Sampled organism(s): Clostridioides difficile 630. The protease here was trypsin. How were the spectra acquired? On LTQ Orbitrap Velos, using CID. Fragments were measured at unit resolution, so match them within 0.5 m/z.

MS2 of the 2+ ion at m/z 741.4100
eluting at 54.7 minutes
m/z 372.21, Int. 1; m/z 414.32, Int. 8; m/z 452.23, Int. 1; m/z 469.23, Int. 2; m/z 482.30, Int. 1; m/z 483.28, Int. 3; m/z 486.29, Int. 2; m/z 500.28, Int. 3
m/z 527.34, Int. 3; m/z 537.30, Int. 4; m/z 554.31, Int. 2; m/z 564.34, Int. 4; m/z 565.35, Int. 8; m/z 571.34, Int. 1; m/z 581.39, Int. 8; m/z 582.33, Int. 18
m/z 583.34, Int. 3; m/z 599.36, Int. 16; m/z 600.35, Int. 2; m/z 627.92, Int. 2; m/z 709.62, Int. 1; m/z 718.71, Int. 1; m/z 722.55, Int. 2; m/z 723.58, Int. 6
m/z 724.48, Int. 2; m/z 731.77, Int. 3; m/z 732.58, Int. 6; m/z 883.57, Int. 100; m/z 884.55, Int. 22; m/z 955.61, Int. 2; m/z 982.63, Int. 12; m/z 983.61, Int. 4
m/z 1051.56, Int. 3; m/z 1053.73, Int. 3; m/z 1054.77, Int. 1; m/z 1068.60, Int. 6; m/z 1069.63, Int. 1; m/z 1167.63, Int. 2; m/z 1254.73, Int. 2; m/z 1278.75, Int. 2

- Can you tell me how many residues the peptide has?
  The peptide has 14 residues.

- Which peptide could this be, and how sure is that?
  1) LNSNAVPMQLPIGK (0.99)

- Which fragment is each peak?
  y4 414.32, y8 883.57, y9 982.63, y10 1053.73, y12 1254.73, b5 500.28, b6 599.36, b9 955.61, b10 1068.60, b12 1278.75, b5-H2O 482.30, b5-NH3 483.28, b6-H2O 581.39, b6-NH3 582.33, b10-NH3 1051.56, p-H2O^2 732.58, b6-NH3+i 583.34, b6+i 600.35, y8+i 884.55, y9+i 983.61, y10+i 1054.77, b10+i 1069.63

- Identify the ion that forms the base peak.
  m/z 883.57 is identified as y8, representing the last 8 residues (PMQLPIGK), charge 1+.

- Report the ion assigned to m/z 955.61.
  For m/z 955.61, the assignment is b9: the first 9 residues (LNSNAVPMQ), charge 1+.

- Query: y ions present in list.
  y4, y8, y9, y10 and y12.